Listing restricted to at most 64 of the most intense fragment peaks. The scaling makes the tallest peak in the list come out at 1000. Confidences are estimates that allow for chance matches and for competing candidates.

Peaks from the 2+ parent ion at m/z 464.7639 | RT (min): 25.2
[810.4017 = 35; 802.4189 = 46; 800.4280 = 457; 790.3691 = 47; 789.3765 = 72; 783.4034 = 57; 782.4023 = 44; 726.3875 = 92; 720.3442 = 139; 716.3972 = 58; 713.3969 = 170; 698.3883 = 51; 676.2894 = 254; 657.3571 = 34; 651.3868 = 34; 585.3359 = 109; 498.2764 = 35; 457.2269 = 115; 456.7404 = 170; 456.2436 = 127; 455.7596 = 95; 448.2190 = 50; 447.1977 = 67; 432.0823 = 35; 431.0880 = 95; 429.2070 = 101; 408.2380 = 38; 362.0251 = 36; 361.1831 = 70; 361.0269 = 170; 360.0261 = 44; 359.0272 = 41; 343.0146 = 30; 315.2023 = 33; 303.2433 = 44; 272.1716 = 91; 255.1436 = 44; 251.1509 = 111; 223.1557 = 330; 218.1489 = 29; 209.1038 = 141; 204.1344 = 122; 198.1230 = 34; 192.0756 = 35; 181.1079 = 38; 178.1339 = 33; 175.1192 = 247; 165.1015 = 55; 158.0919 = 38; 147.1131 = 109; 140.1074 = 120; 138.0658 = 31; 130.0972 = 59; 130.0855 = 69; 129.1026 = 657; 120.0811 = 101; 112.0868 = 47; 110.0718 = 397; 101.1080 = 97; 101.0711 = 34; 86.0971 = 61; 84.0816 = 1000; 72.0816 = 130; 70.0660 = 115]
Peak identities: 175.1192 (y1 +R); 272.1716 (y2 +P); 585.3359 (y4 +EK(prop)); 713.3969 (y5 +Q); 800.4280 (y6 +S); 657.3571 (b5); 158.0919 (y1-NH3); 255.1436 (y2-NH3); 783.4034 (y6-NH3); 198.1230 (b2-H2O); 101.1080 (a1); 455.7596 (parent-H2O++); 70.0660 (imm. P); 84.0816 (imm. K-NH3); 101.0711 (imm. Q); 112.0868 (imm. R-NH3)
Best candidate: KSQEK(prop)PR
Match probability: 90%
Elemental formula: C39H69N13O13 | Calculated mass: 927.5138 Da | Backbone bonds with an ion: 5 of 6 | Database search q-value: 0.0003 | Observed mass: 927.513 Da | Order not fixed by the main ion series: E4-K5

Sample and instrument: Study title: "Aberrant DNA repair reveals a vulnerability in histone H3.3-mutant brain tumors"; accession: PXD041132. Sample from Homo sapiens. The sample: strain: U2OS; material: cells (histone gel bands from total extract). Proteolytic enzyme: trypsin. Instrument used: Q Exactive HF. Fragmentation used: HCD.